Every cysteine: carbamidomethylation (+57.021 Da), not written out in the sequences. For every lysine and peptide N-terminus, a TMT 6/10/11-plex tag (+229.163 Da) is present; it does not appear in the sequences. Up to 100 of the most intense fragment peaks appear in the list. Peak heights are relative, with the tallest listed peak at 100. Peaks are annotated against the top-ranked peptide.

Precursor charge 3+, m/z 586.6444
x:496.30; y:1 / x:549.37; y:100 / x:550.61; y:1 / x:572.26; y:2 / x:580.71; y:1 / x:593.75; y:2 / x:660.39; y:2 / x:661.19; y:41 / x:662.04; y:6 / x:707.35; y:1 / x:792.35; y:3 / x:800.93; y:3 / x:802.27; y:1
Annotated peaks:
| m/z | ion |
|---|---|
| 549.37 | y8²⁺ |
| 593.75 | b7²⁺ |
| 661.19 | b4 |
| 662.04 | b4 M+1 |
| 792.35 | b11²⁺ |
Top candidate: DNSDPAKPGNER 0.90
Modifications: only the fixed ones
Formula: C67[13C]8H122N20[15N]2O26
Monoisotopic mass: 1756.9110 Da
Precursor mass error: +0.2 ppm
Intensity explained: 92%
Source protein: Hepatoma-derived growth factor-related protein 2 (Hdgfl2, Q3UMU9)
Residues: 638-649
Species: Mus musculus
Order taken from the database: D1-D4, P5-K7, P8-E11

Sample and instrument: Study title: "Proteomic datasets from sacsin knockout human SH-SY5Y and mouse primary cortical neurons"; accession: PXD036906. Biological source: Mus musculus. Proteolysis: trypsin. Method used for fragmentation: CID. Expect fragment mass errors of up to 0.5 m/z.